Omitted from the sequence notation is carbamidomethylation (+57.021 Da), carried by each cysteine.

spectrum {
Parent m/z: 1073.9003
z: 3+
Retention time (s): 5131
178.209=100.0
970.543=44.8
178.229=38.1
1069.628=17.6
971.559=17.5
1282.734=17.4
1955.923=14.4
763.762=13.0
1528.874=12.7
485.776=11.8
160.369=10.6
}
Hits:
* LPDYKPYPMYPATTSLVNVVPK(gg)LNATGR - tentative
Neutral mass: 3218.679 Da
Interpreted peaks:
ion	m/z
y8^2	485.776
y8	970.543
y9	1069.628
y11	1282.734

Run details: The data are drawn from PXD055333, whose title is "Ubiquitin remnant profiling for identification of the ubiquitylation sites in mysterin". The sample under study is from Homo sapiens. Experimental condition: strain: HEK293T; material: cells; extract: K-ε-GG ubiquitin remnant peptide enrichment. The enzyme used for digestion was trypsin. Fragment spectra were generated by HCD and measured on Orbitrap Fusion Lumos.